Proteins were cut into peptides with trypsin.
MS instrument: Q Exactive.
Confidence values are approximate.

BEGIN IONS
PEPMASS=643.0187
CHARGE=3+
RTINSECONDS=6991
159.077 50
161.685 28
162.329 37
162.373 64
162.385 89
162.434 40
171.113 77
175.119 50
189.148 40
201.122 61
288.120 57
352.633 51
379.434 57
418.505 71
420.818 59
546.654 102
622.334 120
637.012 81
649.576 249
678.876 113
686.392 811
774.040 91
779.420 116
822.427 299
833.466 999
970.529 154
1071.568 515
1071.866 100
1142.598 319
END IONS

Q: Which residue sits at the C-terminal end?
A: Arginine (R)

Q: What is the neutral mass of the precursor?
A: Result 1926.034 Da; calc: (m/z − 1.00728) × 3.

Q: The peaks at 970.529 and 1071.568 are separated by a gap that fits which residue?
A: Observed 101.039, residue mass 101.048, matched to threonine (T).

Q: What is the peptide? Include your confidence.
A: {"GLLSAELTATHFGGGGGLLR": "confident"}

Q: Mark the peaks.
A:
- 159.077: internal SA
- 171.113: b_2
- 175.119: y_1
- 201.122: internal LS
- 288.120: internal SAE
- 622.334: y_13++
- 637.012: prec-H2O+++
- 678.876: y_14++
- 686.392: y_8
- 822.427: y_17++
- 833.466: y_9
- 970.529: y_10
- 1071.568: y_11
- 1142.598: y_12

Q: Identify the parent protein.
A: Nucleolar protein 14-like (LOC113076491, A0A6P6N912, Carassius auratus), residues 152 to 171 (not unique: other genes encoding it, 1).

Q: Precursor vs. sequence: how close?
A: The theoretical value, m/z 643.0180, yields a relative error of +1.0 ppm.